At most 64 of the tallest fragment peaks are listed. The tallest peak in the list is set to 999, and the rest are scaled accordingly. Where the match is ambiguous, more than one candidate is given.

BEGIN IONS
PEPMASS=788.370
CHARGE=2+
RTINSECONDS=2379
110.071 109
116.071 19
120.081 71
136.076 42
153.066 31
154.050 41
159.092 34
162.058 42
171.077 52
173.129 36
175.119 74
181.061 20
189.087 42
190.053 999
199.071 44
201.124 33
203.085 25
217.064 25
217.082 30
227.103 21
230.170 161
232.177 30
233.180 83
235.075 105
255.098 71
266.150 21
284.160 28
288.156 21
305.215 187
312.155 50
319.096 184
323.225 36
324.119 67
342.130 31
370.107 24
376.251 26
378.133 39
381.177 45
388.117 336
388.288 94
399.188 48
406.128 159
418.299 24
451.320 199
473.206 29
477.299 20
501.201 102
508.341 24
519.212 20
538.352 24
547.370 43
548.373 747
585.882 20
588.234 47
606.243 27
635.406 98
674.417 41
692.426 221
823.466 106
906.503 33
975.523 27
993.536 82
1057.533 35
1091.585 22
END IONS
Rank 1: [+42.0106]-M[+15.9949]ESISM[+15.9949]MGSPK[+304.2071]
Confidence: near certain
Chemical formula: C58[13C]7H111N13[15N]2O23S3
Calculated mass: 1574.7315 Da
Explained intensity: 74%
Backbone bonds with an ion: 10 of 10
Protein match: Metalloreductase STEAP2 (STEAP2, Q8NFT2)
Protein positions: 1-11
Observed mass: 1574.725 Da
Order not fixed by the main ion series: none
Labelled peaks: a1 162.058; internal SI-CO 173.129; internal ES-CO 189.087; b1 190.053; internal ES-H2O 199.071; internal SI 201.124; internal SM[+15.9949]-H2O 217.064; internal ES 217.082; internal SM[+15.9949] 235.075; b2-CH4SO 255.098; internal SIS 288.156; intact tag 305.215; b2 319.096; b3-CH4SO 342.130; a3 378.133; b3-H2O 388.117; b3 406.128; y1 451.320; b4-H2O 501.201; b4 519.212; y2 548.373; b5-H2O 588.234; b5 606.243; y3 635.406; y4-H2O 674.417; y4 692.426; y5 823.466; y6-CH4SO 906.503; y7-CH4SO 993.536; y7 1057.533

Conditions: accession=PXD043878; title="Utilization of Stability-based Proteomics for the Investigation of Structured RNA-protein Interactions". In terms of species, the sample is from Homo sapiens. Experimental condition: strain: LNCaP; material: nuclear lysate. Digestion of the proteins employed trypsin. For these measurements the instrument was Orbitrap Exploris 480 and fragmentation was done by HCD.